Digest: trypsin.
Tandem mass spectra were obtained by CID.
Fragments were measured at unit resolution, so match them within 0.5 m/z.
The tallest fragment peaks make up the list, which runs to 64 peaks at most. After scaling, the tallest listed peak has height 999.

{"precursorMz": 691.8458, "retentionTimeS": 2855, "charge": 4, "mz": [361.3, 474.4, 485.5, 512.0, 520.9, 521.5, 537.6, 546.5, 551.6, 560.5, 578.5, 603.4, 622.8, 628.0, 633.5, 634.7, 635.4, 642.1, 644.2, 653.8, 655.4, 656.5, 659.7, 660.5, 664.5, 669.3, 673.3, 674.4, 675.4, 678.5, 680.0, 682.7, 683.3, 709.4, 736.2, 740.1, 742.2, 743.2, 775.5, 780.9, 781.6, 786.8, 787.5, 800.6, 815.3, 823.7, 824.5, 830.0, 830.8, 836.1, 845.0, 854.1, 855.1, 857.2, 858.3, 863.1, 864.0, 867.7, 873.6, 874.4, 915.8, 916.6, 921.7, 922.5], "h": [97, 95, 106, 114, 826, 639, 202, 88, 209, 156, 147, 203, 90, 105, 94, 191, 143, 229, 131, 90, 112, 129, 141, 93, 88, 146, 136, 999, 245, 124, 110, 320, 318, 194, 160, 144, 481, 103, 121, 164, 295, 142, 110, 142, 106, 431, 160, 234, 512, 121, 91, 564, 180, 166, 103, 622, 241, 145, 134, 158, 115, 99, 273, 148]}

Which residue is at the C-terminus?
Lysine, written K.

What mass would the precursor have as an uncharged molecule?
Evaluating 4 × (m/z − 1.00728) gives 2763.354 Da.

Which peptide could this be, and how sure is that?
1) EFFTDRWHYTIIDAPGHRDFIK (99%)

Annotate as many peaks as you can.
520.9: y9++; 560.5: b8++; 678.5: y5; 742.2: y13++; 815.3: y6; 823.7: y14++; 854.1: b13-H2O++; 863.1: b13++

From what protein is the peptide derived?
Elongation factor Tu, chloroplastic (CHLRE_12g498600v5, A0A2K3D3E1), residues 118 to 139; the same sequence is also encoded elsewhere (other genes: 2).

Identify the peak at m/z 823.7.
That's y14++ at m/z 823.7, in other words the last 14 residues (YTIIDAPGHRDFIK), charge 2+.

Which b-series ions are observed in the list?
b8 and b13.

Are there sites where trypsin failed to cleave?
2, on the C-terminal side of R6 and R18.